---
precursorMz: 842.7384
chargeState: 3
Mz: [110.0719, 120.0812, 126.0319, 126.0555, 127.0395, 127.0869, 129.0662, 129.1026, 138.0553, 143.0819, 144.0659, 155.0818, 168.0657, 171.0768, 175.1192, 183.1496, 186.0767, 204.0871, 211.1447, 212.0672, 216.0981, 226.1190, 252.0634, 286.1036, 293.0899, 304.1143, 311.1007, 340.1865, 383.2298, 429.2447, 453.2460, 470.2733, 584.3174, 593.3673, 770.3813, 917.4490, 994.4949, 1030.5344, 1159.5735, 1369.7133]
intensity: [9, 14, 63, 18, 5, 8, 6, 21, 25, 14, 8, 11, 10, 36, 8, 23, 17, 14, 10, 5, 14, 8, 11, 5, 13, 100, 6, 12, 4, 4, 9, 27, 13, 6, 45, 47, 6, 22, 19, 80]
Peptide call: TNNNNNDNQKPIEIFGENPPTR - probable
Modifications: none
Formula: C105H164N34O39
Precursor mass error: +1.5 ppm
Peptide ends: one end was not made by the enzyme
Ion assignments:
y1: 175.12
y4: 470.27
y5: 584.32
y7: 770.38
y8: 917.45
y9: 1030.53
y10: 1159.57
y12: 1369.71
b2: 216.10
y4-NH3: 453.25
PIE internal: 340.19
Imm-F: 120.08

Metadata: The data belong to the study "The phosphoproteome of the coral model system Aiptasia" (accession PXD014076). Sample origin: Exaiptasia diaphana. Recorded for this sample: material: whole anemones; extract: TiO2 phosphopeptide enrichment after high pH fractionation. Protease: trypsin. The software merged each recognised isotope cluster into one peak at charge 1.